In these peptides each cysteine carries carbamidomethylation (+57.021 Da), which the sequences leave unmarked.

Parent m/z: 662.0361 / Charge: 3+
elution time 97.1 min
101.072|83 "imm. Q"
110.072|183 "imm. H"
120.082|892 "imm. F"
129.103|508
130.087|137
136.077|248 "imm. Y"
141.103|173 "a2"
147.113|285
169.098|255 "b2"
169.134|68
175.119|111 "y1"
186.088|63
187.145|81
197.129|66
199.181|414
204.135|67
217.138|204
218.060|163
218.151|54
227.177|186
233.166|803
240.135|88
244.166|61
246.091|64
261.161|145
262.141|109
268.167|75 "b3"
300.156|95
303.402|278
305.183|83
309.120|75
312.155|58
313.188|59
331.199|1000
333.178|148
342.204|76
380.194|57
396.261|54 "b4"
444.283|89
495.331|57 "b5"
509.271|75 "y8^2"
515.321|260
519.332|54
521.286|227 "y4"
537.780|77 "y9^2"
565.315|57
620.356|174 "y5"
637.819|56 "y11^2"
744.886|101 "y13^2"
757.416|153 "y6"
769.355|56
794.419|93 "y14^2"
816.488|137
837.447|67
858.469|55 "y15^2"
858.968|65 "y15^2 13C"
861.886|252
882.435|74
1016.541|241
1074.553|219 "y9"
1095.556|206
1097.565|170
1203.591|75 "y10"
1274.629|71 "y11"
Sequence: APVKVTLAEGPYHVAQFR as its M+1 isotope
How sure: high
Share of listed intensity explained: 33%; Bonds covered: 12 of 17; Residues the ladder does not order: A1-P2, T6-L7, P11-Y12, A15-F17

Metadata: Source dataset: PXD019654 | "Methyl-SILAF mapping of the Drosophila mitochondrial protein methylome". Source species: Drosophila melanogaster. Enzymatic digestion was performed using trypsin. Spectra were acquired by HCD fragmentation.